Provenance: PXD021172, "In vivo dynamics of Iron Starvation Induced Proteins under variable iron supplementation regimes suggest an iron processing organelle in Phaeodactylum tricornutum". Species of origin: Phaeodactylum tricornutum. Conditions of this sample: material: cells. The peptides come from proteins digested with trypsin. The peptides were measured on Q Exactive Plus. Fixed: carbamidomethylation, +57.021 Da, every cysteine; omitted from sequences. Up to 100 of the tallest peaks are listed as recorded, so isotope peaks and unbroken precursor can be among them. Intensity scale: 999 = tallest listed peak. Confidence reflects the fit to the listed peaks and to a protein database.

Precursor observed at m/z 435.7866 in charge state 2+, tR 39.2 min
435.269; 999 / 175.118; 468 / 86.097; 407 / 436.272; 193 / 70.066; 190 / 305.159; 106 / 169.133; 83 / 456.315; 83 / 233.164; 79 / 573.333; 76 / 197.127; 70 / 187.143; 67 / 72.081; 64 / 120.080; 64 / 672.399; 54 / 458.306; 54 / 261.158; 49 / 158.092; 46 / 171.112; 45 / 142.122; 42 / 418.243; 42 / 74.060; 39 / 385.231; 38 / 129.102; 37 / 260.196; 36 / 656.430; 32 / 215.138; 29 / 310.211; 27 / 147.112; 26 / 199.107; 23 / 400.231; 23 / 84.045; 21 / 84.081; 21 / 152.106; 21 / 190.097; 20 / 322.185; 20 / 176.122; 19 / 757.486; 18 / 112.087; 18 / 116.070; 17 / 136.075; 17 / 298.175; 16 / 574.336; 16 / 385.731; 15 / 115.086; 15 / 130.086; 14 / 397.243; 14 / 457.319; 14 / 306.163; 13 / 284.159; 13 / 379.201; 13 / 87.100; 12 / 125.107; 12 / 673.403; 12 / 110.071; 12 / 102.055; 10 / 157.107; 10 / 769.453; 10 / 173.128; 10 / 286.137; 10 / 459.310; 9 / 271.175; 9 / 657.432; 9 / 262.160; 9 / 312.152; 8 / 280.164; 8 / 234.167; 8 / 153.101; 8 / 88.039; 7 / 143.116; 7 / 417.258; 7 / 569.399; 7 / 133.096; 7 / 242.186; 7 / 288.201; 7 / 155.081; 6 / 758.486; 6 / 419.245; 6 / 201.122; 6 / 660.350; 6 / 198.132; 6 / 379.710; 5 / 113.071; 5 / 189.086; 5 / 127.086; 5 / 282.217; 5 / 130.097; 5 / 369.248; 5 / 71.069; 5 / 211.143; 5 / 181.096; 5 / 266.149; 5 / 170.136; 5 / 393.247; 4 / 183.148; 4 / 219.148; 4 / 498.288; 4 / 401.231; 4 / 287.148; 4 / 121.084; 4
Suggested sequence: LTSLPVIK, probability 99%
Formula: C41H75N9O11
Precursor mass error: +0.0 ppm
Matched intensity: 29%
Bond coverage: 5 of 7
Source protein: Uncharacterized protein (PHATRDRAFT_38299, B7G5H8)
Protein's organism: Phaeodactylum tricornutum
Neutral mass: 869.559 Da
Order taken from the database: L1-T2, P5-V6
Peak assignments:
147.112  y1
260.196  y2
456.315  y4
569.399  y5
656.430  y6
215.138  b2
129.102  y1-H2O
130.086  y1-NH3
242.186  y2-H2O
197.127  b2-H2O
284.159  b3-H2O
397.243  b4-H2O
187.143  a2
280.164  int(SLP-H2O)
298.175  int(SLP)
310.211  int(LPV)
70.066  P immonium
72.081  V immonium
74.060  T immonium
84.081  K-NH3 immonium
86.097  L/I immonium
71.069  P immonium iso1
87.100  L/I immonium iso1
198.132  b2-H2O iso1
457.319  y4 iso1
657.432  y6 iso1